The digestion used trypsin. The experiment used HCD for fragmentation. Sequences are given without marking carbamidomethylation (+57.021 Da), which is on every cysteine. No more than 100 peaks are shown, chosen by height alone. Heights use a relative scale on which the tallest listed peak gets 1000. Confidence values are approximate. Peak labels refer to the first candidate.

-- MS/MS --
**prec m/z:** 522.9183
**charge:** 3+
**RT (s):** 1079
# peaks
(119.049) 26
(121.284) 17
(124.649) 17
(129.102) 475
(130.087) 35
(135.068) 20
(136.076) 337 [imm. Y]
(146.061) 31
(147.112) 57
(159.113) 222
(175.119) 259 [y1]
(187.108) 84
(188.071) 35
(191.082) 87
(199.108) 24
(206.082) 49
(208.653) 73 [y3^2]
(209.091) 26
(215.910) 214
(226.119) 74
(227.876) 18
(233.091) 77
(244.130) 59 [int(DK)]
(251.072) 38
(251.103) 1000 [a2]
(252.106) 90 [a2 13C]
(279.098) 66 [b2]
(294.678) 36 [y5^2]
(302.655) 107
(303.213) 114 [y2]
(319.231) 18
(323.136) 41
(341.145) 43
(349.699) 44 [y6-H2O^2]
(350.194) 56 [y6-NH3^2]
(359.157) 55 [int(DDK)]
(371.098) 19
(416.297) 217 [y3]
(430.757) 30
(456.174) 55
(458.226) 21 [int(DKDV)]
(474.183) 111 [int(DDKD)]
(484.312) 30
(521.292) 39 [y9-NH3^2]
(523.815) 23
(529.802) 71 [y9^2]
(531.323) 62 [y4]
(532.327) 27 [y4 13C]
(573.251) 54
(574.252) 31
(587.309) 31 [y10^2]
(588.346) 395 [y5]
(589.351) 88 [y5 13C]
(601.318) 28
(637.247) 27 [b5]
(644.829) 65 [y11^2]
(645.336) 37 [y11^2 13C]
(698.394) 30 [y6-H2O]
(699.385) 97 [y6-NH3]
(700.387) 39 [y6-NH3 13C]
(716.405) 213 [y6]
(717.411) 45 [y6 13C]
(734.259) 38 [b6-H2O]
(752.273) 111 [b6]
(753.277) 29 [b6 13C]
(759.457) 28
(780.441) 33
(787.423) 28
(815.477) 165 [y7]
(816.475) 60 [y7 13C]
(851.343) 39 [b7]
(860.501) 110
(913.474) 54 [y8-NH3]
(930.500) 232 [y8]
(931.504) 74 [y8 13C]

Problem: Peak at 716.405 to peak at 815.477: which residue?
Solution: The gap comes to 99.072. The residue that fits is valine (V), residue mass 99.068.

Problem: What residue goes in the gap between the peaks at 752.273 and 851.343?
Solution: A gap of 99.070 fits valine (V), residue mass 99.068.

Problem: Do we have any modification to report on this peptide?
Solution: No, there is none to report.

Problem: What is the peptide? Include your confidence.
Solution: DYDDKDVQGDIKR - 0.99

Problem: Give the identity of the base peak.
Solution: m/z: 251.103 | Ion: a2 | Description: the first 2 residues (DY), charge 1+, minus CO

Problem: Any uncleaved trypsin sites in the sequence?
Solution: 2 altogether: after K5 and K12.

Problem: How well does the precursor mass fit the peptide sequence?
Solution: +0.6 ppm, based on a calculated m/z of 522.9180.

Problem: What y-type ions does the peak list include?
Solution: y1, y2, y3, y4, y5, y6, y7, y8, y9, y10 and y11.